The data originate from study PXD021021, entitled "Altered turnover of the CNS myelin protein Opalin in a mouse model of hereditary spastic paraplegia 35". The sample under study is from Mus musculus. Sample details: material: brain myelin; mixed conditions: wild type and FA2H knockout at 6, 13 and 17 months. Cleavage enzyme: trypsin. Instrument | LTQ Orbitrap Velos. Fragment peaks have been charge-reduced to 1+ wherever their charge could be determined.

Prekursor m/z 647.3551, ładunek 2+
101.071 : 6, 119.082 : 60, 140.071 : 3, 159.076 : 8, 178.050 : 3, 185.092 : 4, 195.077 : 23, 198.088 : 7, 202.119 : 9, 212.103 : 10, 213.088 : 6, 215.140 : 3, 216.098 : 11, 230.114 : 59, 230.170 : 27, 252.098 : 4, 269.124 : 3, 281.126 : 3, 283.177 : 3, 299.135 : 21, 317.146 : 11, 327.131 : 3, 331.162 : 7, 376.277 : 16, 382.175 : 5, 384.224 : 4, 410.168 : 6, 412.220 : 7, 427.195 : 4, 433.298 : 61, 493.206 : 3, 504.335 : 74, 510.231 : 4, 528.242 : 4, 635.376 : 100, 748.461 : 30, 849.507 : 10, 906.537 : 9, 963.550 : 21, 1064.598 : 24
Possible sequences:
* TQTGGTIMAGK[TMT6plex] (99%)
Theoretical neutral mass: 1292.6961 Da | Error: -0.4 ppm | Backbone bonds with an ion: 9 of 10 | Protein: Histone deacetylase 11 (Hdac11, Q91WA3) | Residues: 116-126 | Protein's organism: Mus musculus | Neutral mass: 1292.696 Da
Ion assignments: 101.071 imm Q | 159.076 TG internal | 198.088 TGG-18 internal | 202.119 a2 | 212.103 b2-18 | 213.088 b2-17 | 215.140 TI internal | 216.098 TGG internal | 230.114 b2 | 230.170 tag ion | 317.146 TGGT internal | 331.162 b3 | 376.277 y1 | 427.195 b5-18 | 433.298 y2 | 504.335 y3 | 528.242 b6-18 | 635.376 y4 | 748.461 y5 | 849.507 y6 | 906.537 y7 | 963.550 y8 | 1064.598 y9